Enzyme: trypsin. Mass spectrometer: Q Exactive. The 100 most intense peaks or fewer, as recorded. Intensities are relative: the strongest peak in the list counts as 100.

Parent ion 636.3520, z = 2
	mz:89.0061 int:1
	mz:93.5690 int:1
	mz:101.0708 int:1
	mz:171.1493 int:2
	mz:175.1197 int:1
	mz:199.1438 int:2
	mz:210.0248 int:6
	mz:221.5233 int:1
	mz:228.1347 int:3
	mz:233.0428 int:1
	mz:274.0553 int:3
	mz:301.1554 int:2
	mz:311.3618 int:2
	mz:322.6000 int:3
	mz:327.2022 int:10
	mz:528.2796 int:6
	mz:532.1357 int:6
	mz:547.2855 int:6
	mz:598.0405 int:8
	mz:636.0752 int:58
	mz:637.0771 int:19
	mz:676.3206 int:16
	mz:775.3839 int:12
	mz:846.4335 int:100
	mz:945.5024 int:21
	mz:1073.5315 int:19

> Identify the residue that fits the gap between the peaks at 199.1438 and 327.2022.
The residue matching the gap of 128.0584 is glutamine (Q), residue mass 128.0586.

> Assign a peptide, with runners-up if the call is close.
#1 VVQVAVETVGDR [0.99]

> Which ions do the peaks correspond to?
101.0708 Imm-Q
171.1493 a2
175.1197 y1
199.1438 b2
228.1347 internal-VQ
327.2022 b3
528.2796 y10-H2O++
547.2855 y5
676.3206 y6
775.3839 y7
846.4335 y8
945.5024 y9